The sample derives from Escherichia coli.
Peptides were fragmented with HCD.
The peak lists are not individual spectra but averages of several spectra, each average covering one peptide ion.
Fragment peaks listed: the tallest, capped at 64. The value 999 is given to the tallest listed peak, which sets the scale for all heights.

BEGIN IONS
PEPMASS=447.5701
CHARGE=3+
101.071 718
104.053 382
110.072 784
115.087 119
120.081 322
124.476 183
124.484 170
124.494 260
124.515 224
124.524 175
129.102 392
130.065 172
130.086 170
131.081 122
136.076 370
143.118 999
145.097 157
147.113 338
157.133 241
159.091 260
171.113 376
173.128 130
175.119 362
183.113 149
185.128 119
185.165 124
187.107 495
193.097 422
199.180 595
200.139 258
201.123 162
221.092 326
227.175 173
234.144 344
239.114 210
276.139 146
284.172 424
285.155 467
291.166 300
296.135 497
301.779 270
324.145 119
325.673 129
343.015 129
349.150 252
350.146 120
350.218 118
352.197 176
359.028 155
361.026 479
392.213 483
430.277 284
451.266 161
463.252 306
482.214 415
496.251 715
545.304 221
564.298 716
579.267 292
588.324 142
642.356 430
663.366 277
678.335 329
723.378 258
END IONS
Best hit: SAHWPVVTATGSK 99%
Theoretical neutral mass: 1339.6884 Da
Share of listed intensity explained: 31%
Bond coverage: 10 of 12
Residues the ladder does not order: S1-H3
Assigned peaks: 110.072: Imm-H, 129.102: y1-H2O, 130.086: y1-NH3, 131.081: a2, 147.113: y1, 159.091: Imm-W, 234.144: y2, 291.166: y3, 296.135: b3, 392.213: y4, 463.252: y5, 482.214: b4, 564.298: y6, 579.267: b5, 663.366: y7, 678.335: b6